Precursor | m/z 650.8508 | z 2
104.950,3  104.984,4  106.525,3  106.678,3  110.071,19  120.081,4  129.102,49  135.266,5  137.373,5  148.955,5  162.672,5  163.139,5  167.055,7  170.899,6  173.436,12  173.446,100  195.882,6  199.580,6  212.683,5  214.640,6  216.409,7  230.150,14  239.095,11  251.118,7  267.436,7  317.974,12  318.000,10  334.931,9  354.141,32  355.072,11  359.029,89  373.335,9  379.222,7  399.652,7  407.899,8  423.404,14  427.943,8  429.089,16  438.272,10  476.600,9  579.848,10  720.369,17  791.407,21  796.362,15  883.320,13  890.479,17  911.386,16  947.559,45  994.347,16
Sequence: SEHPLGVAVTKY [good]
Elemental formula: C59H93N15O18
Monoisotopic mass: 1299.6823 Da
Precursor mass error: +3.6 ppm
Matched intensity: 22%
Cleavages seen: 4 of 11
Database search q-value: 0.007
Ion assignments: y9 947.559, b3 354.141, b8 791.407, immonium H 110.071, b9 890.479, b7 720.369, PLGVA internal 438.272

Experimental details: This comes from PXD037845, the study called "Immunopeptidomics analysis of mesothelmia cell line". Organism of origin: Homo sapiens. Undigested sample; no protease applied. Data were collected on Orbitrap Fusion.